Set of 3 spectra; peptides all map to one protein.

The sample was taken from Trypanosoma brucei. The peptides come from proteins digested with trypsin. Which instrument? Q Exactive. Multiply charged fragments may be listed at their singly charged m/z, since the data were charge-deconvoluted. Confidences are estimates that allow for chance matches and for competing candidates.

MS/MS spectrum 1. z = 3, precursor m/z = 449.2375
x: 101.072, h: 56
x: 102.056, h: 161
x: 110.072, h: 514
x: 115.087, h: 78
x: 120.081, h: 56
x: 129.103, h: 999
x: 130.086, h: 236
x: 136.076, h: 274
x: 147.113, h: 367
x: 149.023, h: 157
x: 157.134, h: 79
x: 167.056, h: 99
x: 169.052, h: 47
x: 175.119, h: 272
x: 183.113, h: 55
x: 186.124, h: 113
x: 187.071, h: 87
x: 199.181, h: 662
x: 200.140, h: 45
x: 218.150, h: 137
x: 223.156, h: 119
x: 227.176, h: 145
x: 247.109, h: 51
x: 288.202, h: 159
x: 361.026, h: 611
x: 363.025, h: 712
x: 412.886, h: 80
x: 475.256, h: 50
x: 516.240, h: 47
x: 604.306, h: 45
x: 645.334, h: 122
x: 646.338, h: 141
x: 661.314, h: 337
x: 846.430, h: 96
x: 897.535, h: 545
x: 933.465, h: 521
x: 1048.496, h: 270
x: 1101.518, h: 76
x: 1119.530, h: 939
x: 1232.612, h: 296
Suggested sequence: LLADSGKGEEQAK
P(correct): 99%
Other candidates: nothing close
Assigned peaks:
imm(Q)	101.07
imm(E)	102.06
y1-H2O	129.10
y1-NH3	130.09
y1	147.11
GK internal	186.12
AD internal	187.07
a2	199.18
y2-H2O	200.14
y2	218.15
b2	227.18
y4	475.26
y10-NH3++	516.24
y6	661.31
y8	846.43
y9	933.47
y10	1048.50
y11-H2O	1101.52
y11	1119.53
y12	1232.61

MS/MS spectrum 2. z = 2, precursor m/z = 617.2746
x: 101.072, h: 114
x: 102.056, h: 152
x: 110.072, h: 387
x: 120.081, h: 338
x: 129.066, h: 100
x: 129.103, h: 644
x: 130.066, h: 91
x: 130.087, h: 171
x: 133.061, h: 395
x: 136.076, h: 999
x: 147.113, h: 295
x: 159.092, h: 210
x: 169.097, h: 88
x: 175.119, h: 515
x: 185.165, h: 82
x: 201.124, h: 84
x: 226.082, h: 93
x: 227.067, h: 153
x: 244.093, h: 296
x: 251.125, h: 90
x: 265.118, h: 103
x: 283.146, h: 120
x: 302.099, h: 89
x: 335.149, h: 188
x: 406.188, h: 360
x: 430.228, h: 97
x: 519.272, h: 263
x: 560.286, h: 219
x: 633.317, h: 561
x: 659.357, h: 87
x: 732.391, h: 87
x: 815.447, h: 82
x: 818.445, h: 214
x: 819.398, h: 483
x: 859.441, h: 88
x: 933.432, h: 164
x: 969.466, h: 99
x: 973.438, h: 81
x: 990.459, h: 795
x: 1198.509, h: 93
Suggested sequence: DQGNWNLAC(cam)R
P(correct): 99%
Other candidates: nothing close
Assigned peaks:
imm(Q)	101.07
imm(W)	159.09
y1	175.12
b2-H2O	226.08
b2-NH3	227.07
b2	244.09
y2	335.15
y3	406.19
y4	519.27
y5	633.32
y6	819.40
y7	933.43
y8-NH3	973.44
y8	990.46

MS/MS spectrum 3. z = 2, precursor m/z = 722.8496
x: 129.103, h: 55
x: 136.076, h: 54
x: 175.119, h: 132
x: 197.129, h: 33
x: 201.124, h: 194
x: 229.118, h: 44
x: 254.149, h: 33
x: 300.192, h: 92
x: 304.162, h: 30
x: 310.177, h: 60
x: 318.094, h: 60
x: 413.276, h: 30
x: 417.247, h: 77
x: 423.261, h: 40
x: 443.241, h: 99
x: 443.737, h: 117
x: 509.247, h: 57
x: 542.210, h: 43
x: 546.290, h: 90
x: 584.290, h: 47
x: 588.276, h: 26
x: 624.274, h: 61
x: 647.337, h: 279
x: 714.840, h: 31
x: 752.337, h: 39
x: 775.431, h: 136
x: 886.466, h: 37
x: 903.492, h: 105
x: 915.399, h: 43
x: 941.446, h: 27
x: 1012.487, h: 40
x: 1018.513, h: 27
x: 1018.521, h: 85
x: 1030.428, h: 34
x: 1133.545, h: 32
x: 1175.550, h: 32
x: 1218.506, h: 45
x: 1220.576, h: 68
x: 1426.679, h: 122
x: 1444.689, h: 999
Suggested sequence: (pyro)-QLSDDQKTELER
P(correct): 99%
Other candidates: nothing close
Assigned peaks:
y1	175.12
a2	197.13
y2	304.16
SDD internal	318.09
y3	417.25
y7-H2O++	443.24
y7-NH3++	443.74
b5	542.21
y4	546.29
y5	647.34
y6	775.43
y7-NH3	886.47
y7	903.49
y8	1018.51
y9	1133.55
y10	1220.58
precursor	1444.69

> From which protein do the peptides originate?
Intraflagellar transport protein 140 (Tb10.61.2260, Q388F5).